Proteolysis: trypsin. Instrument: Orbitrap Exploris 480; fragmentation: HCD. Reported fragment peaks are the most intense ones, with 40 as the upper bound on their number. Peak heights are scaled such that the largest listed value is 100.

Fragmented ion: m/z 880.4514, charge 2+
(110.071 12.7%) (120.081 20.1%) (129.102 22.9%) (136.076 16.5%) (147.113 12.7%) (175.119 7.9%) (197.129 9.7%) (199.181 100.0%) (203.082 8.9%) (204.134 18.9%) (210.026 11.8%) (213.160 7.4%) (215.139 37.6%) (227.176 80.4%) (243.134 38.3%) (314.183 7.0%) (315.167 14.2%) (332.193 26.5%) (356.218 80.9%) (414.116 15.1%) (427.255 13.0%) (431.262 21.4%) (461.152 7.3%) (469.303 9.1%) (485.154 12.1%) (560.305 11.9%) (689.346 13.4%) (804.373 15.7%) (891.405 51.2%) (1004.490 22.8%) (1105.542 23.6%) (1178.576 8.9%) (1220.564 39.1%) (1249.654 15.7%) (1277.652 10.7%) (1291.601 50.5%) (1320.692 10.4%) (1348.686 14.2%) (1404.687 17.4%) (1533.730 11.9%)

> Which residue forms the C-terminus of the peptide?
K, lysine.

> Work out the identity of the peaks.
y1 +K 147.113
y2 +G 204.134
y3 +Q 332.193
y4 +V 431.262
y5 +E 560.305
y6 +E 689.346
y7 +D 804.373
y8 +S 891.405
y9 +L 1004.490
y10 +T 1105.542
y11 +D 1220.564
y12 +A 1291.601
y13 +I 1404.687
y14 +E 1533.730
b2 +LI 227.176
b3 +E 356.218
b4 +I 469.303
y1-H2O 129.102
y3-H2O 314.183
y3-NH3 315.167
a2 199.181
int. TL-H2O 197.129
int. TL 215.139
int. IE 243.134
int. IEIA 427.255
int. SDEE 461.152

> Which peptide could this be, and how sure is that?
LIEIADTLSDEEVQGK
Certainty: 0.99

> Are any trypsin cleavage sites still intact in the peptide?
No missed sites.

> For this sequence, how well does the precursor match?
Referenced to the computed m/z of 880.4516, the error is -0.3 ppm.